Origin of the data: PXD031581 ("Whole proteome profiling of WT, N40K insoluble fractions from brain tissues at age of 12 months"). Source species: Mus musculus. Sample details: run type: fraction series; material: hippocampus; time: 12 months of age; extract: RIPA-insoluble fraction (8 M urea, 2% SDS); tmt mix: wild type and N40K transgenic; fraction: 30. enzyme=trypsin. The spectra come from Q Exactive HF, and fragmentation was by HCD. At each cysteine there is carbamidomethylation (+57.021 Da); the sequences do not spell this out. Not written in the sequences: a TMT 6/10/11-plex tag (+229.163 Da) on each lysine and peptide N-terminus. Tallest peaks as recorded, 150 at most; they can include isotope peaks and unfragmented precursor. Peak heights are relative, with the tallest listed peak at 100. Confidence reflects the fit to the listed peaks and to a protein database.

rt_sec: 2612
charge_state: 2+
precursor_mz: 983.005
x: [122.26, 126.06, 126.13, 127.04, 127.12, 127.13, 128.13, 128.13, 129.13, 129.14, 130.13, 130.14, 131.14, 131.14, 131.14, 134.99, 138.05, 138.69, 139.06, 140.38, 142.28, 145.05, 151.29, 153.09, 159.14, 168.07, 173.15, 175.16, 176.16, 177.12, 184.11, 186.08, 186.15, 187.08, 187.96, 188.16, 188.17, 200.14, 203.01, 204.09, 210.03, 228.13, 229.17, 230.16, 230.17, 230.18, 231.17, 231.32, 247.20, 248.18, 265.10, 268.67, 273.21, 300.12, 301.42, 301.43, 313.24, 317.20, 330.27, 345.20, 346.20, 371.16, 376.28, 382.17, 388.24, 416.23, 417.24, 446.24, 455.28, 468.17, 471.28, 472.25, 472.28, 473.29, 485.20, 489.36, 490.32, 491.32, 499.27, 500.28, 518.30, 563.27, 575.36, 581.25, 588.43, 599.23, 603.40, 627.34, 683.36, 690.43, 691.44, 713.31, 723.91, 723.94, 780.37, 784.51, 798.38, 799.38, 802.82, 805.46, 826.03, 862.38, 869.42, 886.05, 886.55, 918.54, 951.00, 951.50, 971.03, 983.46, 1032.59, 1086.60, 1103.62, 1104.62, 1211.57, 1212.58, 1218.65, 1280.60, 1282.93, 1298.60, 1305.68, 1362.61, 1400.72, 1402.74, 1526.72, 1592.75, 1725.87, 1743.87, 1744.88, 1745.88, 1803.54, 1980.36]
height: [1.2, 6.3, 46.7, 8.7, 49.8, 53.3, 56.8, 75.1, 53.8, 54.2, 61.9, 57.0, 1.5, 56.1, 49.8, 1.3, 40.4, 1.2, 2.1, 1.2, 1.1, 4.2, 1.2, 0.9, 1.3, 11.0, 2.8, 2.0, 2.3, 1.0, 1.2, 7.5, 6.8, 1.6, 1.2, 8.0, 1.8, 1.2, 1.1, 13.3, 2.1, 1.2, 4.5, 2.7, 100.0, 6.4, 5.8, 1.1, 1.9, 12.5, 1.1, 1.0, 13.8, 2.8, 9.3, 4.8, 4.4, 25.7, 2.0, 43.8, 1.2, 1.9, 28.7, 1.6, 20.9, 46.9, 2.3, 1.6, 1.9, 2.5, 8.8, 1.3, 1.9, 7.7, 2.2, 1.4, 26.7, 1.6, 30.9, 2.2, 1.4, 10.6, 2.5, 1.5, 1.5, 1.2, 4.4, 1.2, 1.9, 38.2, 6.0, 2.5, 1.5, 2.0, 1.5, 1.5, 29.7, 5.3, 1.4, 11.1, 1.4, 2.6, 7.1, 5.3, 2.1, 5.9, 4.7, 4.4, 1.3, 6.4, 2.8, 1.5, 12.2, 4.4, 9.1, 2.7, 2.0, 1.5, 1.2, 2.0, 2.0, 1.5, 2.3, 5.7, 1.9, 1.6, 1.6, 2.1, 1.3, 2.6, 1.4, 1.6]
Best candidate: DAM(ox)PSDANLN(deam)SINK
Posterior probability: 99%
Alternative assignments: none
Modifications: oxidation on M3 and deamidation on N10
Explained intensity: 81%
Bond coverage: 13 of 13
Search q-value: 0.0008
From protein: Protein phosphatase 3 catalytic subunit alpha (Ppp3ca, P63328)
Protein positions: 488-501
Protein's organism: Mus musculus
Observed mass: 1963.995 Da
Peak annotations: 126.13 reporter, 127.12 reporter, 127.13 reporter, 128.13 reporter, 128.13 reporter, 129.13 reporter, 129.14 reporter, 130.13 reporter, 130.14 reporter, 131.14 reporter, 131.14 reporter, 131.14 reporter, 200.14 internal NL-CO, 228.13 internal NL, 230.17 intact tag, 231.17 intact tag+i, 300.12 internal PSD, 317.20 a1, 345.20 b1, 346.20 b1+i, 371.16 internal PSDA, 376.28 y1, 388.24 a2, 416.23 b2, 417.24 b2+i, 473.29 y2-NH3, 485.20 internal PSDAN, 490.32 y2, 491.32 y2+i, 499.27 b3-CH4SO, 500.28 b3-CH4SO+i, 563.27 b3, 603.40 y3, 683.36 b5-CH4SO, 690.43 y4, 691.44 y4+i, 798.38 b6-CH4SO, 799.38 b6-CH4SO+i, 805.46 y5, 862.38 b6, 869.42 b7-CH4SO, 918.54 y6, 951.00 prec-CH4SO(2+), 951.50 prec-CH4SO(2+)+i, 983.46 b8-CH4SO, 1032.59 y7, 1086.60 y8-NH3, 1103.62 y8, 1104.62 y8+i, 1211.57 b10-CH4SO, 1212.58 b10-CH4SO+i, 1218.65 y9, 1298.60 b11-CH4SO, 1305.68 y10, 1362.61 b11, 1402.74 y11